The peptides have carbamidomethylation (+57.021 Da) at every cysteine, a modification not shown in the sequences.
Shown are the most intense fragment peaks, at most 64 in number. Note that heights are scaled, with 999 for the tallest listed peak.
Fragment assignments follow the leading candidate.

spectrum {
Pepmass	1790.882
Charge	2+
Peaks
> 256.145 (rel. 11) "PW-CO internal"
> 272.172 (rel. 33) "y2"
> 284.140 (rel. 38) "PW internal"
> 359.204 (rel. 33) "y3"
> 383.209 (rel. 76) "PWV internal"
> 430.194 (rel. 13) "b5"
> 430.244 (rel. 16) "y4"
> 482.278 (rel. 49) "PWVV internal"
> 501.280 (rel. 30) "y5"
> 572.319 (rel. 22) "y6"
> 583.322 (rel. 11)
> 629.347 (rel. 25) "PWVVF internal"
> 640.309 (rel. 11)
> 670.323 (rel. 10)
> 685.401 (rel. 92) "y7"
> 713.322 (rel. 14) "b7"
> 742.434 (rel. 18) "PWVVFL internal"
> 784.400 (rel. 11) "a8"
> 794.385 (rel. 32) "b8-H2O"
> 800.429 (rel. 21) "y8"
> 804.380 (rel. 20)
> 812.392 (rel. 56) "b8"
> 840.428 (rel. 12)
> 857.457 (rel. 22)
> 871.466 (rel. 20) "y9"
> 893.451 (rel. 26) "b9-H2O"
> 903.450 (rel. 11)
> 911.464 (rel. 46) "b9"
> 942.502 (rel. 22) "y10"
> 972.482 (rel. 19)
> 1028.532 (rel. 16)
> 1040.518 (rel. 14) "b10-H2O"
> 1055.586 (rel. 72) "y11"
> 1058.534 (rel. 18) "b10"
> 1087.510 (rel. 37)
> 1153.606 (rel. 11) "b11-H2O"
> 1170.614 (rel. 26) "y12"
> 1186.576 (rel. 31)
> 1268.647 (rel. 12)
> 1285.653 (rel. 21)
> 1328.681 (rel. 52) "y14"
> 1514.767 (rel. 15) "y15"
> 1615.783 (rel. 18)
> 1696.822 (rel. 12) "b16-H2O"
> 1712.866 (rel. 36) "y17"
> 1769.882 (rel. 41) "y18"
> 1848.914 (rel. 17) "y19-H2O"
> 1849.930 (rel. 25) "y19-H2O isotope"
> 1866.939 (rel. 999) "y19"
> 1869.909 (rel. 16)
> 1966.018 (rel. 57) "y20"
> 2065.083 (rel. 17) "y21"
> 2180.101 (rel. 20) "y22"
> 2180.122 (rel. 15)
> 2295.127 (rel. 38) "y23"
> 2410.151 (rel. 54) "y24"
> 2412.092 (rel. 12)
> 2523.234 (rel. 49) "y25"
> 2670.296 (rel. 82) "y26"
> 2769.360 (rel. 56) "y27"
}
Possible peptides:
1) AADATPWVVFLDDDVVPGPTWGTDLAADLAAASPR | very strong, 99%
Chemical formula: C162H242N40O52
Intensity explained: 89%
Bond coverage: 26 of 34
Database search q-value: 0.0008
Protein match: Glycosyl transferase family 2 (SRIMR7_08420, A0ABY3YVV1)
Protein positions: 84-118
Species: Streptomyces rimosus
Neutral mass: 3579.749 Da
Stretches of unproven order: A1-T5, P6-W7, P19-T20, G22-T23, P34-R35

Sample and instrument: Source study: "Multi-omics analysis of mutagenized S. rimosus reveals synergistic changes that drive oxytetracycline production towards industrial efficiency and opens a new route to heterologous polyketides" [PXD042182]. The biological material was derived from Streptomyces rimosus subsp. rimosus. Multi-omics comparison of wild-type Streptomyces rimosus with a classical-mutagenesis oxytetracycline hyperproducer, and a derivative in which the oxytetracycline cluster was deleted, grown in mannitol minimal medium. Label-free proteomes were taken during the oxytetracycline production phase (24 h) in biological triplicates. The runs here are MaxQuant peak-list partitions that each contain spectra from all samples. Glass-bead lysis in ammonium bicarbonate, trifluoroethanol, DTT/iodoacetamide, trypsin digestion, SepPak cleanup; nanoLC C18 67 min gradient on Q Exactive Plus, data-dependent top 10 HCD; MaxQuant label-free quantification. Protein digestion was performed with trypsin. Processing: isotope clusters collapsed and converted to charge 1; other peaks left as measured.